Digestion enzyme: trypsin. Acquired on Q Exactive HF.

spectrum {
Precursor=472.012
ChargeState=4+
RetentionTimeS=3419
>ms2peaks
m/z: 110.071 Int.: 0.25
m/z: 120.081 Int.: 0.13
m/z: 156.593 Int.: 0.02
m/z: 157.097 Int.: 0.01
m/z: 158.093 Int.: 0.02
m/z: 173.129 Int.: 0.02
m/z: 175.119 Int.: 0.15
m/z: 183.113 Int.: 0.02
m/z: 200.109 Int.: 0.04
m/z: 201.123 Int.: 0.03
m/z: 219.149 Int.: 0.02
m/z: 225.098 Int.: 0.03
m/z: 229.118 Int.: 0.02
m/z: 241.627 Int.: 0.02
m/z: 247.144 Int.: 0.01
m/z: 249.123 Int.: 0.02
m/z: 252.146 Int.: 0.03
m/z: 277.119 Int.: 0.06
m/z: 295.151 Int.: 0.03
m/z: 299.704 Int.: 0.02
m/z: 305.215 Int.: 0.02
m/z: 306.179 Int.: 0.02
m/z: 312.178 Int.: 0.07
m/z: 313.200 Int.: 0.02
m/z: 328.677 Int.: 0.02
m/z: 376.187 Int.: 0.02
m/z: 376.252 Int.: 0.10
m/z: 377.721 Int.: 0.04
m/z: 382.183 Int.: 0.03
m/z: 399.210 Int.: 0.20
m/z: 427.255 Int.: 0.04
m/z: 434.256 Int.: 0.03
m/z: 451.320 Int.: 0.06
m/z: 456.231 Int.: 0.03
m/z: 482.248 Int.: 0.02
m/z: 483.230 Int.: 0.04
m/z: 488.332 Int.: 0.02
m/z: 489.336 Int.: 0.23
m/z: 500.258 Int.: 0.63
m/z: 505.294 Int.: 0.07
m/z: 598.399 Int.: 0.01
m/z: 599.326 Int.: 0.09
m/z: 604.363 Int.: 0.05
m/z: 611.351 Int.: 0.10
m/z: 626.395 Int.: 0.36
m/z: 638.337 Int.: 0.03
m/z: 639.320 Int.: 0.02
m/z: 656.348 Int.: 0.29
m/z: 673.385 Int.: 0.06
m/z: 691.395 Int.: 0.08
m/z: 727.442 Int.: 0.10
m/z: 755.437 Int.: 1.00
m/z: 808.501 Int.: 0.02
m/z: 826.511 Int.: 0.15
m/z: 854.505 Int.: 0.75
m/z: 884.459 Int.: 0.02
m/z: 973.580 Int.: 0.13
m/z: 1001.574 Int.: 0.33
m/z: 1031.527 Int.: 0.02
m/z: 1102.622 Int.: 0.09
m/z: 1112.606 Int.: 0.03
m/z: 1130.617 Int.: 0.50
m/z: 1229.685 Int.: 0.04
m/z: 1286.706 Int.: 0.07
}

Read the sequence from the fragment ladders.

Precursor neutral mass is 1884.019 Da (m/z 472.012, charge state 4+).

y-ion ladder, read starting at the C-terminus, from H2O plus a proton (19.018):
y1 175.119: +156.101 = R
y2 312.178: +137.059 = H
y3 399.210: +87.032 = S
y4 500.258: +101.048 = T
y5 599.326: +99.068 = V
y6 656.348: +57.022 = G
y8 884.459: +228.111 = a gap that could be D + L/I, or E + V, or M + P
y9 1031.527: +147.068 = F
Between the last y ion and the whole peptide (MH+): 853.50 = a gap (residues unknown)

b series, N-terminal end first, starting from the mass of a proton (1.007):
b1 376.252: +375.245 = A with the terminal +304.21
b2 489.336: +113.084 = L/I
b3 626.395: +137.059 = H
b4 755.437: +129.042 = E
b5 854.505: +99.068 = V
b6 1001.574: +147.069 = F
b7 1130.617: +129.043 = E
b8 1229.685: +99.068 = V
b9 1286.706: +57.021 = G

The match is [+304.2071]-AIHEVFEVGVTSHR (calculated mass 1884.018 Da). These steps cannot tell L from I.

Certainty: very strong, 99%
Fragment annotation: 175.119 [y1], 312.178 [y2], 156.593 [y2++], 399.210 [y3], 200.109 [y3++], 500.258 [y4], 599.326 [y5], 656.348 [y6], 328.677 [y6++], 884.459 [y8], 1031.527 [y9], 376.252 [b1], 489.336 [b2], 626.395 [b3], 755.437 [b4], 854.505 [b5], 1001.574 [b6], 1130.617 [b7], 1229.685 [b8], 1286.706 [b9], 158.093 [y1-NH3], 295.151 [y2-NH3], 382.183 [y3-NH3], 482.248 [y4-H2O], 483.230 [y4-NH3], 241.627 [y4-H2O++], 638.337 [y6-H2O], 639.320 [y6-NH3], 1112.606 [b7-H2O], 598.399 [a3], 727.442 [a4], 826.511 [a5], 973.580 [a6], 1102.622 [a7], 157.097 [int VG], 173.129 [int VT-CO], 183.113 [int VT-H2O], 201.123 [int VT], 219.149 [int VF-CO], 225.098 [int SH], 229.118 [int EV], 247.144 [int VF], 249.123 [int FE-CO], 277.119 [int FE], 376.187 [int EVF], 110.071 [immonium H], 120.081 [immonium F], 305.215 [intact tag]